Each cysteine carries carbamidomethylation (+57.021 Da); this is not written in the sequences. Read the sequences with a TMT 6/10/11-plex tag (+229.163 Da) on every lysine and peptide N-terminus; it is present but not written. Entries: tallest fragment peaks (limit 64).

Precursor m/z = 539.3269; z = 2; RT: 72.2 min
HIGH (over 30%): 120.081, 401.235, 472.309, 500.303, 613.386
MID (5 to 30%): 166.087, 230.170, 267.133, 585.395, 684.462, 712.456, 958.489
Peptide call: GNVIVVTF
Posterior probability: 0.99
Close rivals: none
Modified residues: only the fixed ones | Elemental formula: C48[13C]4H85N10[15N]O13 | Monoisotopic mass: 1076.6433 Da | Precursor error: -3.7 ppm | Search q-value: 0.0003 | Neutral mass: 1076.639 Da | Peptide ends: one end was not made by the enzyme | Order taken from the database: G1-N2
What each peak is:
| m/z | ion |
|---|---|
| 500.303 | b3 |
| 613.386 | b4 |
| 472.309 | a3 |
| 120.081 | immonium F |
| 401.235 | b2 |
| 230.170 | intact tag |
| 712.456 | b5 |
| 585.395 | a4 |
| 166.087 | y1 |
| 684.462 | a5 |
| 267.133 | y2 |

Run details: Species sampled: Danio rerio. Zebrafish were exposed for 21 days to the aromatase inhibitor fadrozole at 0, 0.1, 1 and 10 µg/L in a fish short-term reproduction assay to link aromatase inhibition with reproductive effects. Liver and gonad proteomes of each sex were quantified by TMT-6plex, with the dose groups and replicates pooled into one multiplexed run per tissue. The sample: material: testis; time: 21 days exposure. Protease for the digest: trypsin. Instrument: Q Exactive.